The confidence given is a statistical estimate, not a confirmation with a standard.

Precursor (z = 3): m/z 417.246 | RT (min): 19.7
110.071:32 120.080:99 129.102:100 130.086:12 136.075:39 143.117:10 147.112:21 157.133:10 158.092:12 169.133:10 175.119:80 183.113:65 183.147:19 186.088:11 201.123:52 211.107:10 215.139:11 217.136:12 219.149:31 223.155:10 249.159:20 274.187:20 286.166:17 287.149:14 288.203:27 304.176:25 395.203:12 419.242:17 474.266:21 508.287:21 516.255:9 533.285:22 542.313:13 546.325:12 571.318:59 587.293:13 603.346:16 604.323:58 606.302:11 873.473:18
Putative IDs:
  HISGLPVVDGKK	strong
PTMs: none | Molecular formula: C56H96N16O16 | Monoisotopic mass: 1248.7190 Da
Explained peaks: {"129.102": "y1-H2O", "110.071": "Imm-H", "508.287": "b5", "147.112": "y1", "546.325": "y5", "130.086": "y1-NH3", "395.203": "b4", "223.155": "a2"}

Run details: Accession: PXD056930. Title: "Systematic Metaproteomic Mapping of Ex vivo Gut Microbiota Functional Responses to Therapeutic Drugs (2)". Recorded for this sample: organism: human gut metagenome; material: feces (ex vivo cultured gut microbiota). Cleaved with trypsin. Note that the data were acquired on Orbitrap Exploris 480 with HCD fragmentation.